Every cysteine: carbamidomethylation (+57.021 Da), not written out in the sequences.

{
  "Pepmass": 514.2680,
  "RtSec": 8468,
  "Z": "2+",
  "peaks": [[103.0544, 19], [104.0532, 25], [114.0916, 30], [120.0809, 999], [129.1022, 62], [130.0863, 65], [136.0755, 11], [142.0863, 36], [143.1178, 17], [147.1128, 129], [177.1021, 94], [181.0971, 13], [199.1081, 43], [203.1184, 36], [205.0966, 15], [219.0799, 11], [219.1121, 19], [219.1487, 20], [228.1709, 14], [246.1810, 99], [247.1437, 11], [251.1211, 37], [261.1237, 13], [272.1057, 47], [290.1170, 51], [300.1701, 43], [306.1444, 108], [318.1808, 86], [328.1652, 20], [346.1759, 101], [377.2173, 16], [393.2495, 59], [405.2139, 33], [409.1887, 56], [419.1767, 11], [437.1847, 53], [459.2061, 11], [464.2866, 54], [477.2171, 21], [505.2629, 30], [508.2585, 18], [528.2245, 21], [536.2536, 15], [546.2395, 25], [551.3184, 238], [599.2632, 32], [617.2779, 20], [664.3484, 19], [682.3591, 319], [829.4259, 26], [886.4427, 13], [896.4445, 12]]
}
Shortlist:
- [+27.9949]-LGFMSAFVK (85%)
Mods: formylation on the N-terminus
Theoretical neutral mass: 1026.5208 Da
Precursor mass error: +0.6 ppm
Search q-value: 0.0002
Protein: Dihydrolipoyllysine-residue succinyltransferase component of 2-oxoglutarate dehydrogenase complex, mitochondrial (Dlst, Q9D2G2)
Protein's organism: Mus musculus
Measured neutral mass: 1026.521 Da
Identified fragments: 104.0532 Imm-M | 114.0916 a1+ | 120.0809 Imm-F | 129.1022 y1-H2O+ | 130.0863 y1-NH3+ | 142.0863 b1+ | 147.1128 y1+ | 177.1021 internal GF-CO | 181.0971 b2-H2O+ | 199.1081 b2+ | 205.0966 internal GF | 219.0799 internal MS | 219.1121 internal AF | 219.1487 internal FV-CO | 228.1709 y2-H2O+ | 246.1810 y2+ | 247.1437 internal FV | 272.1057 internal MSA-H2O | 290.1170 internal MSA | 306.1444 internal SAF | 318.1808 a3+ | 328.1652 b3-H2O+ | 346.1759 b3+ | 393.2495 y3+ | 405.2139 internal SAFV | 437.1847 internal FMSA | 459.2061 b4-H2O+ | 464.2866 y4+ | 477.2171 b4+ | 505.2629 precursor-H2O++ | 546.2395 b5-H2O+ | 551.3184 y5+ | 617.2779 b6-H2O+ | 664.3484 y6-H2O+ | 682.3591 y6+ | 829.4259 y7+ | 886.4427 y8+

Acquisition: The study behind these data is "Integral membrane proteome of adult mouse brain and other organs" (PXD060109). Taxonomy: Mus musculus. The peptides result from digestion with trypsin.